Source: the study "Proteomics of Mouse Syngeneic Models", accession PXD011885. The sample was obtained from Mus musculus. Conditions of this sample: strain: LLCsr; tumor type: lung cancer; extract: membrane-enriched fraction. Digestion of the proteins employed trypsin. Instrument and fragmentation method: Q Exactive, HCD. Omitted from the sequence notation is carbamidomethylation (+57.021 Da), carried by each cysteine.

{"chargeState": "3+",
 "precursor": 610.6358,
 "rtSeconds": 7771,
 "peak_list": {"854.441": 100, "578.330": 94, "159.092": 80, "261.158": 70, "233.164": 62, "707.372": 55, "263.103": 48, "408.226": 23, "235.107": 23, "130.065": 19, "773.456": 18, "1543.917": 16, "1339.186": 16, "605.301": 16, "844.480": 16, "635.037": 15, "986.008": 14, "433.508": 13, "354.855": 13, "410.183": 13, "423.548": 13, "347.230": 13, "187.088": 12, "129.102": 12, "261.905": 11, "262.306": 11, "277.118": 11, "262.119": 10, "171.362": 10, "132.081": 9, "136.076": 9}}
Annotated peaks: 129.10 y1-H2O, 159.09 immonium W, 233.16 a2, 261.16 b2, 262.12 internal FN, 277.12 internal FE, 408.23 y3, 578.33 y5, 605.30 b5, 707.37 y6, 854.44 y7
Proposed peptide: LFESQQGWFEGLFNK
Estimated confidence: high, 90%
Mods: none; Error: +3.9 ppm; Backbone bonds with an ion: 6 of 14; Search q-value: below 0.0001; Precursor neutral mass: 1828.886 Da